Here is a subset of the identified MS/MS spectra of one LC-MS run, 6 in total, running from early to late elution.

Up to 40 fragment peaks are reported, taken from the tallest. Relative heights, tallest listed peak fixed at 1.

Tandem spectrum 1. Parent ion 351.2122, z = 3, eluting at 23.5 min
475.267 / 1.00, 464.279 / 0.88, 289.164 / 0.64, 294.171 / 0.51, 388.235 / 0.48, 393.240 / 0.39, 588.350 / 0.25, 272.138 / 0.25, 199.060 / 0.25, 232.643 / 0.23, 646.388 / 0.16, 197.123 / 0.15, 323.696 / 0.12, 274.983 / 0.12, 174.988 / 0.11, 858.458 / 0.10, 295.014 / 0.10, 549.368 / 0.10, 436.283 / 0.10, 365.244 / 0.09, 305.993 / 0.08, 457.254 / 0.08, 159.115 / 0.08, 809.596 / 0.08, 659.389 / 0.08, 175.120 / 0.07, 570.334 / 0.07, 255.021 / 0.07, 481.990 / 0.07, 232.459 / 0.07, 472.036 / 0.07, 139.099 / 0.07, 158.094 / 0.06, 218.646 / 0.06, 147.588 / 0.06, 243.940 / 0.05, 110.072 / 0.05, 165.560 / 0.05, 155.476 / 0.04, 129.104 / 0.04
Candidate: RHVALSVGGR - very high
Calculated mass: 1050.6047 Da; Share of listed intensity explained: 78%
Peak assignments: 110.072 = immonium H; 147.588 = b2++; 158.094 = y1-NH3; 175.120 = y1; 197.123 = b3++; 232.643 = b4++; 272.138 = y3-NH3; 289.164 = y3; 294.171 = b2; 323.696 = b6-H2O++; 365.244 = a3; 388.235 = y4; 393.240 = b3; 436.283 = a4; 457.254 = y5-H2O; 464.279 = b4; 475.267 = y5; 570.334 = y6-H2O; 588.350 = y6; 646.388 = b6-H2O; 659.389 = y7

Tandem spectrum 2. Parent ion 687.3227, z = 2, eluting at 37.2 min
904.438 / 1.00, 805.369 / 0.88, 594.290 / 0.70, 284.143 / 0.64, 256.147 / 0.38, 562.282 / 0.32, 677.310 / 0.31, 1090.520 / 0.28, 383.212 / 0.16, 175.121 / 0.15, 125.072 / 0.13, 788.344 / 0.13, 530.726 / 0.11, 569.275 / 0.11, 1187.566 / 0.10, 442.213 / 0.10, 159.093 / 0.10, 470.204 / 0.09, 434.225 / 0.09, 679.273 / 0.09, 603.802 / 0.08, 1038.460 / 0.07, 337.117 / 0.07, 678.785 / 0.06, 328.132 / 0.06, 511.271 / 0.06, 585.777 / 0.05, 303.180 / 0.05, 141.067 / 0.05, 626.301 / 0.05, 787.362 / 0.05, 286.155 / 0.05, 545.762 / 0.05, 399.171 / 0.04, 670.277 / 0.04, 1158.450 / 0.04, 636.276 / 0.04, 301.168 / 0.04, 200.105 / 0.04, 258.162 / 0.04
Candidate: ADPWVQDQMQR - very high
Calculated mass: 1372.6194 Da; Share of listed intensity explained: 86%
Peak assignments: 159.093 = immonium W; 175.121 = y1; 256.147 = internal PW-CO; 284.143 = internal PW; 286.155 = y2-NH3; 303.180 = y2; 383.212 = internal PWV; 399.171 = internal DPW; 434.225 = y3; 442.213 = a4; 470.204 = b4; 511.271 = internal PWVQ; 545.762 = y8++; 562.282 = y4; 569.275 = b5; 585.777 = y9-NH3++; 594.290 = y9++; 626.301 = internal PWVQD; 677.310 = y5; 787.362 = y6-H2O; 788.344 = y6-NH3; 805.369 = y6; 904.438 = y7; 1090.520 = y8; 1187.566 = y9

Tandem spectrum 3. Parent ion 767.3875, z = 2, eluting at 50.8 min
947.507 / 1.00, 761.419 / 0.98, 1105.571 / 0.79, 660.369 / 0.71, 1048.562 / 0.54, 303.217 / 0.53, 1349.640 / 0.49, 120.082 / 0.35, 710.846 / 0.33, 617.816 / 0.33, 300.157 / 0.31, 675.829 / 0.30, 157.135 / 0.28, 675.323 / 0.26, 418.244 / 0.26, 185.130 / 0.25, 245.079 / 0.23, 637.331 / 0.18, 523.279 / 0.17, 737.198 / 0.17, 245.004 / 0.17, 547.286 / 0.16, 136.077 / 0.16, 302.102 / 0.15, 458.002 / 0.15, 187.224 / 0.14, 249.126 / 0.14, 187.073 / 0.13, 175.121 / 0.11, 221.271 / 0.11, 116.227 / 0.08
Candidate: IADEGTWTLEDRK - very high
Calculated mass: 1532.7471 Da; Share of listed intensity explained: 81%
Peak assignments: 157.135 = a2; 185.130 = b2; 187.073 = internal AD; 245.079 = internal DE; 300.157 = b3; 302.102 = internal DEG; 303.217 = y2; 418.244 = y3; 547.286 = y4; 617.816 = y10++; 660.369 = y5; 675.323 = y11++; 675.829 = y11++ M+1; 710.846 = y12++; 761.419 = y6; 947.507 = y7; 1048.562 = y8; 1105.571 = y9; 1349.640 = y11

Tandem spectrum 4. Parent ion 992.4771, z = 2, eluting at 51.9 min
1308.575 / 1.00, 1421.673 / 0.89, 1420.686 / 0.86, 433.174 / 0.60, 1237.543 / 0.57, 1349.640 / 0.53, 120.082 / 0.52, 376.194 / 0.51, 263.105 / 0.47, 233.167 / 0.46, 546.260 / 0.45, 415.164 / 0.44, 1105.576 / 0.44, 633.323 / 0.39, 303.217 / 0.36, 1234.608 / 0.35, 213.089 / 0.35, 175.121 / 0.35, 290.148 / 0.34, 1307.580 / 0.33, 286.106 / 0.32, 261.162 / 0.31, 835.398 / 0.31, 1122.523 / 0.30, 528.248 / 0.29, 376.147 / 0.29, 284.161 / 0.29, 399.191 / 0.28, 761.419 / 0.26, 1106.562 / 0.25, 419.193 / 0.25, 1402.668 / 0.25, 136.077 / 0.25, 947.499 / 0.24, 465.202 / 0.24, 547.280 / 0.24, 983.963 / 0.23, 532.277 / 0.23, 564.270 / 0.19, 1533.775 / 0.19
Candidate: FDSTIADEGTWTLEDRK - very high
Calculated mass: 1982.9222 Da; Share of listed intensity explained: 40%
Peak assignments: 120.082 = immonium F; 263.105 = b2; 303.217 = y2; 433.174 = b4-H2O; 546.260 = b5-H2O; 547.280 = y4; 564.270 = b5; 761.419 = y6; 947.499 = y7; 983.963 = precursor-NH3++; 1105.576 = y9; 1234.608 = y10; 1349.640 = y11; 1402.668 = y12-H2O; 1420.686 = y12; 1533.775 = y13

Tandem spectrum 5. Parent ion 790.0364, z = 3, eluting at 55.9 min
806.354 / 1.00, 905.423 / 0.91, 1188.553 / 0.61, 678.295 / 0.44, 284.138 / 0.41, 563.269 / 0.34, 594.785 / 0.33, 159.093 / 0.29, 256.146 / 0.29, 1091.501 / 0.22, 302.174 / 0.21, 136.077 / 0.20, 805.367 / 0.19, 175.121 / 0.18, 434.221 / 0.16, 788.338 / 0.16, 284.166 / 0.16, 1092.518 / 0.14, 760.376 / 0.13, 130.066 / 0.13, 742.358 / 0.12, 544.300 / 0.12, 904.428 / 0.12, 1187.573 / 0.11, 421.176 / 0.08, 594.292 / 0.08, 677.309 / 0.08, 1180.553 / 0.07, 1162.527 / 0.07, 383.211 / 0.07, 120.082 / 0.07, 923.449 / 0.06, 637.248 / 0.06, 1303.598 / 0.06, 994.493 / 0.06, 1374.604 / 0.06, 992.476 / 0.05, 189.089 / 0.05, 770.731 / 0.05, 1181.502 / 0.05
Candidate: TSLLESEYAADPWVQDQ[Deamidated]MQR - high; TSLLESEYAADPWVQDQMQ[Deamidated]R - very low
Calculated mass: 2367.0689 Da; Share of listed intensity explained: 77%
Peak assignments (best match): 136.077 = immonium Y; 159.093 = immonium W; 175.121 = y1; 189.089 = b2; 284.166 = b3-H2O; 302.174 = b3; 383.211 = internal PWV; 421.176 = internal YAAD; 434.221 = y3; 544.300 = b5; 563.269 = y4; 594.785 = y9++; 678.295 = y5; 742.358 = b7-H2O; 760.376 = b7; 788.338 = y6-H2O; 806.354 = y6; 905.423 = y7; 923.449 = b8; 994.493 = b9; 1091.501 = y8; 1162.527 = b11-H2O; 1180.553 = b11; 1188.553 = y9; 1303.598 = y10; 1374.604 = y11

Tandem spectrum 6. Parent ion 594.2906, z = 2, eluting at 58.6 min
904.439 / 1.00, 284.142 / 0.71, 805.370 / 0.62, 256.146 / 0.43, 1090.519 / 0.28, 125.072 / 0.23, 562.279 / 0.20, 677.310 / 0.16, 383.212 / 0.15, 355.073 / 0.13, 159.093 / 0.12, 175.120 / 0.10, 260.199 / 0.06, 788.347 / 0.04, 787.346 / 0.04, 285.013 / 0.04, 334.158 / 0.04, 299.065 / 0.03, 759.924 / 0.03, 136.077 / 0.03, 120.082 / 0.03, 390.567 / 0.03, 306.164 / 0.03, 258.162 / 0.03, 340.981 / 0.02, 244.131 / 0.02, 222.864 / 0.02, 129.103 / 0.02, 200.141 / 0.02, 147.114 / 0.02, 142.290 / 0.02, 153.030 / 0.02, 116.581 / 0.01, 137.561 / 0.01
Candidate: PWVQDQMQR - very high
Calculated mass: 1186.5553 Da; Share of listed intensity explained: 80%
Peak assignments: 159.093 = immonium W; 175.120 = y1; 256.146 = a2; 284.142 = b2; 383.212 = b3; 562.279 = y4; 677.310 = y5; 788.347 = y6-NH3; 805.370 = y6; 904.439 = y7; 1090.519 = y8

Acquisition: In terms of species, the sample is from Homo sapiens. These are HCD spectra.